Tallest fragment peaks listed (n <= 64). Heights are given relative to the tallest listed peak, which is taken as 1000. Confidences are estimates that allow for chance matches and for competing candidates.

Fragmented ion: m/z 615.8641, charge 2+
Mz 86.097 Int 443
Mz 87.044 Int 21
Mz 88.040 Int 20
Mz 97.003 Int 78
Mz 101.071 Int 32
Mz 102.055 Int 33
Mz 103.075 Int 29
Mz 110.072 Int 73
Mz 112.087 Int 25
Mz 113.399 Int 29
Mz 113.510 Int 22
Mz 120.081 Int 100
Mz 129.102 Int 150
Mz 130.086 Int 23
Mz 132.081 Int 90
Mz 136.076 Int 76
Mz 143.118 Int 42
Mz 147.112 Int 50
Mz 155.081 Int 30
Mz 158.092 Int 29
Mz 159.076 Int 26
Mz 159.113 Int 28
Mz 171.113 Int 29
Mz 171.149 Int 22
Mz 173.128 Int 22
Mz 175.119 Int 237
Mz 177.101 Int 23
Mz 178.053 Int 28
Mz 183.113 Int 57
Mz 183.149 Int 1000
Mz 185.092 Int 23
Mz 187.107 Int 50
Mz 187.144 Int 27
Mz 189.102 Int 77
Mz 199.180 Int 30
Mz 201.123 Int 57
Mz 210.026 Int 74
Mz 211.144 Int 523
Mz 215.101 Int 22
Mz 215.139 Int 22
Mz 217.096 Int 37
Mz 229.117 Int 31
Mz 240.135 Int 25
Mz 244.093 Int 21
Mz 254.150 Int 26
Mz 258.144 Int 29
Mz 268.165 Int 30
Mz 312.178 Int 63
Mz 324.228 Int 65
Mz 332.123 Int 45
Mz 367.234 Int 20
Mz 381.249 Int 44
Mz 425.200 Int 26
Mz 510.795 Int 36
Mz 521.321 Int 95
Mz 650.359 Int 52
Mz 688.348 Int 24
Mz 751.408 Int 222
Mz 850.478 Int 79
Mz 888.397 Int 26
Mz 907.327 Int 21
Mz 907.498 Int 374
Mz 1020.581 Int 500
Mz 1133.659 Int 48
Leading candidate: PILGVTEAFKR
Match probability: 0.99
Could also be: none found
Calculated mass: 1229.7132 Da
Error: +0.4 ppm
Bonds covered: 8 of 10
Species: Mus musculus
Observed mass: 1229.714 Da
Peptide ends: one end was not made by the enzyme
Fragment assignments:
y1	175.119
y4	521.321
y5	650.359
y6	751.408
y7	850.478
y8	907.498
y9	1020.581
y9 2+	510.795
y10	1133.659
b2	211.144
b3	324.228
b4	381.249
y1-NH3	158.092
a2	183.149
internal LG-CO	143.118
internal LG	171.113
internal VT-CO	173.128
internal VT-H2O	183.113
internal VT	201.123
internal GVT-H2O	240.135
internal GVT	258.144
imm(L/I)	86.097
imm(E)	102.055
imm(R-NH3)	112.087
imm(F)	120.081

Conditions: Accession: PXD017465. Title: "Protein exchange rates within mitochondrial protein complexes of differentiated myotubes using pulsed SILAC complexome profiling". Sampled organism(s): Mus musculus. Recorded for this sample: strain: C2C12; material: differentiated myotubes, mitochondrial fraction; treatment: pulsed SILAC heavy arginine and lysine; time: 7 hours labelling. The protein sample was treated with trypsin for digestion. Acquisition details: instrument Q Exactive, fragmentation HCD.